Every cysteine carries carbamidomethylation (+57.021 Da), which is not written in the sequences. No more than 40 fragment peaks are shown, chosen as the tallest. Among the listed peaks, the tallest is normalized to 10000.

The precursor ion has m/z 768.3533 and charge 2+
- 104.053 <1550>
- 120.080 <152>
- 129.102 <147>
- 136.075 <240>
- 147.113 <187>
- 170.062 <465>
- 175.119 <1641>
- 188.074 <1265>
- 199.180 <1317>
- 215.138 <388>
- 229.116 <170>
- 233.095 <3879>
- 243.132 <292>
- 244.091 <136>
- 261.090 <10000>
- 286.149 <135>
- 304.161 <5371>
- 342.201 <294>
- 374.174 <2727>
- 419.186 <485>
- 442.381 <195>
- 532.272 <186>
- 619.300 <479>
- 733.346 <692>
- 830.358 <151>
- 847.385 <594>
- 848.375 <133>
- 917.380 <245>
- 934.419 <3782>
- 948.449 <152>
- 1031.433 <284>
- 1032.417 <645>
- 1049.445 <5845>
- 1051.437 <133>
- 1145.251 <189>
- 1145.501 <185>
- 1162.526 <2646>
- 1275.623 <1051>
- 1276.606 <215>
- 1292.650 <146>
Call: MELIDSNNSIDER
Assignment confidence: 0.99
Other contenders: none found
Modified residues: none; Calculated mass: 1534.6933 Da; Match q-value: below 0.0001; From protein: Uncharacterized protein TP-0789 domain-containing protein (HMPREF9195_01203, A0AA87NMH0); Position in protein: 49-61; Residues whose order the peaks leave open: M1-E2
Matched peaks: immonium M (104.053), y1+ (175.119), internal EL-CO (215.138), internal ID (229.116), a2+ (233.095), internal EL (243.132), b2+ (261.090), y2-H2O+ (286.149), y2+ (304.161), internal LID (342.201), b3+ (374.174), y3+ (419.186), y4+ (532.272), y5+ (619.300), y6+ (733.346), y7-NH3+ (830.358), y7+ (847.385), y8+ (934.419), y9-H2O+ (1031.433), y9-NH3+ (1032.417), y9+ (1049.445), y10-NH3+ (1145.501), y10+ (1162.526), y11+ (1275.623)

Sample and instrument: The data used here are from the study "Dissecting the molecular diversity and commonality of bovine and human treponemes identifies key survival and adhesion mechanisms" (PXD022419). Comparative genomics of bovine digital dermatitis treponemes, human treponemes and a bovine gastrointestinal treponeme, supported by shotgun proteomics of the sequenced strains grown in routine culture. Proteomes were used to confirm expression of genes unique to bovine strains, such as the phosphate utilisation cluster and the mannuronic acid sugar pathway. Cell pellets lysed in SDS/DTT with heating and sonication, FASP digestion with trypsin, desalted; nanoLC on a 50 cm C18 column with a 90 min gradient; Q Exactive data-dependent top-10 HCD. Experimental condition: material: cell pellet. The protease here was trypsin. MS used: Q Exactive.